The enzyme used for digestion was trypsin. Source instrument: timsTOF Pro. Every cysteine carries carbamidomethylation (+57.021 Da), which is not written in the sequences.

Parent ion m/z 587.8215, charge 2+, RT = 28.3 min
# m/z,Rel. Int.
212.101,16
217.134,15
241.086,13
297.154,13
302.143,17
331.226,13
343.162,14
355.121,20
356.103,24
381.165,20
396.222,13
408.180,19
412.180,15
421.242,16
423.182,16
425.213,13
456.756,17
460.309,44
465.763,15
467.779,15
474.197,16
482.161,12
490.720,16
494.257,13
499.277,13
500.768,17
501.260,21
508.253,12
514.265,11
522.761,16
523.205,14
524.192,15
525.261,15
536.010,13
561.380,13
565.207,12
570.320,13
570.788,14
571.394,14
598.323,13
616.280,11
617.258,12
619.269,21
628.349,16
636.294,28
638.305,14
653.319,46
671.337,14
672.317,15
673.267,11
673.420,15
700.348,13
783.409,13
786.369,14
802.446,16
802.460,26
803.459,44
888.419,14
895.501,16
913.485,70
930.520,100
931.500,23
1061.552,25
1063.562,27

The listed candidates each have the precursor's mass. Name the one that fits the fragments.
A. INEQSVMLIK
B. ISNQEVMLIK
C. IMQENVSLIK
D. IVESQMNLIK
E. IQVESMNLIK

Choice C, IMQENVSLIK.

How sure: secure
Labelled peaks: 217.134 a2+; 456.756 y8-H2O++; 460.309 y4+; 465.763 y8++; 673.420 y6+; 802.460 y7+; 913.485 y8-NH3+; 930.520 y8+; 1061.552 y9+